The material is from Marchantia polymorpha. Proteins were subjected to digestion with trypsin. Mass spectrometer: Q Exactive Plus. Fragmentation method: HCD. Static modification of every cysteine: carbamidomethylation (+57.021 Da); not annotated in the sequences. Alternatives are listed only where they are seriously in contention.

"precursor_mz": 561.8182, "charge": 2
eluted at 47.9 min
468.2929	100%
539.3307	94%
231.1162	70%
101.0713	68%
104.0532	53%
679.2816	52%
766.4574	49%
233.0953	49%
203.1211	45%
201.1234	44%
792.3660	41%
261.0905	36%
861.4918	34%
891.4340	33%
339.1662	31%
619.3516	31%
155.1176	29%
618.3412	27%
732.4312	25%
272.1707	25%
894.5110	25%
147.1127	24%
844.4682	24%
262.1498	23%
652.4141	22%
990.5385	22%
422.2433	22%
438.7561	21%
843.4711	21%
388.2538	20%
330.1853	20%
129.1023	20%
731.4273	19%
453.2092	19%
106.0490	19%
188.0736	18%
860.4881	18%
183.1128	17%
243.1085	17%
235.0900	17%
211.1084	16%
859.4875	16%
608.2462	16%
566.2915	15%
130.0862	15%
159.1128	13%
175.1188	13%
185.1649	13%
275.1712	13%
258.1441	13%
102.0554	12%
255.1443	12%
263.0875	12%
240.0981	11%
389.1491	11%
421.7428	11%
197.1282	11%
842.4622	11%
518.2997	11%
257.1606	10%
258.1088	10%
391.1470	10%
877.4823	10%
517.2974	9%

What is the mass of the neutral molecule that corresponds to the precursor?
1121.622 Da, the result of (m/z minus 1.00728) times 2.

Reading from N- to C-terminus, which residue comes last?
Arginine, i.e. R.

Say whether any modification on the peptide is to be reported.
Negative.

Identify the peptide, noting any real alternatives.
1) EVQNLAPVPR: confident

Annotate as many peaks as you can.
[(175.1188, "y_1"), (272.1707, "y_2"), (468.2929, "y_4"), (539.3307, "y_5"), (652.4141, "y_6"), (766.4574, "y_7"), (894.5110, "y_8"), (255.1443, "y_2-NH3"), (877.4823, "y_8-NH3"), (211.1084, "b_2-H2O"), (339.1662, "b_3-H2O"), (453.2092, "b_4-H2O"), (566.2915, "b_5-H2O"), (102.0554, "a_1"), (201.1234, "a_2"), (101.0713, "Q immonium")]
Apparently also in the isolation window: MEQLTELQK (2+, m/z 560.29): y_1 147.1127, b_2 261.0905, y_2 275.1712, y_3 388.2538, b_3 389.1491, y_4 517.2974, y_5 618.3412, y_6 731.4273, y_7 859.4875